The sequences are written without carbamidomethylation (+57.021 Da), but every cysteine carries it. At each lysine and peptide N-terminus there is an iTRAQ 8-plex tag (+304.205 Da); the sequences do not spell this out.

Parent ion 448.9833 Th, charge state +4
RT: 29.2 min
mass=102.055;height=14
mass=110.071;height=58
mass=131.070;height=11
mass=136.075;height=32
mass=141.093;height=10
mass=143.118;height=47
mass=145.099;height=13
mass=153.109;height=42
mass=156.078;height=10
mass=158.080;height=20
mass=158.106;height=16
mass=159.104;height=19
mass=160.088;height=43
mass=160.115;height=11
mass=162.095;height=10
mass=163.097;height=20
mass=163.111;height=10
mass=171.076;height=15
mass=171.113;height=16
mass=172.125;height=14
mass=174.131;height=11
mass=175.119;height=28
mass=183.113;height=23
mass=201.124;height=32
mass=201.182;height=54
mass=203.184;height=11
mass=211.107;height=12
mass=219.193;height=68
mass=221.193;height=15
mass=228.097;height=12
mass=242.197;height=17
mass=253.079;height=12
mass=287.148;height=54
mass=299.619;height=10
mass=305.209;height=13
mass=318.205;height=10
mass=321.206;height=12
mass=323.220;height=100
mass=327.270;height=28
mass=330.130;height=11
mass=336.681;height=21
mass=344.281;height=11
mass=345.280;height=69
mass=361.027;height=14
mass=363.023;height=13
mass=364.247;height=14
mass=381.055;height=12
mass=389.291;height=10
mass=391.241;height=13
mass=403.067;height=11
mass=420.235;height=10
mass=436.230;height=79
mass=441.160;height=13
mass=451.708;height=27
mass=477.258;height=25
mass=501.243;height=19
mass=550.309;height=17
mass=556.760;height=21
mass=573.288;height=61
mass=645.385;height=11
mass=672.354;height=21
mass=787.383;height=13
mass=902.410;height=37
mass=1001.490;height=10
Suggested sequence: TSGLEVDDVHGGFR
Reliability: 99%
Molecular formula: C70[13C]7H121N22[15N]O26 | Theoretical neutral mass: 1791.9058 Da | Precursor mass error: -1.0 ppm | Intensity explained: 32%
Fragment ions: 175.12 [y1 +R], 436.23 [y4 +GGF], 573.29 [y5 +H], 287.15 [y5(2+)], 672.35 [y6 +V], 336.68 [y6(2+)], 787.38 [y7 +D], 902.41 [y8 +D], 451.71 [y8(2+)], 501.24 [y9(2+) +V], 550.31 [b3 +TSG], 556.76 [y10-H2O(2+)], 645.39 [b4-H2O], 330.13 [int. VDD], 102.06 [immonium E], 110.07 [immonium H]

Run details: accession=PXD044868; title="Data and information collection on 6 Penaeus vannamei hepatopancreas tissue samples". The sample analysed here came from Penaeus vannamei. Experimental condition: material: hepatopancreas; treatment: white spot syndrome virus infection; time: 12 h post infection. Enzymatic digestion was performed using trypsin. Spectrometer: Q Exactive HF.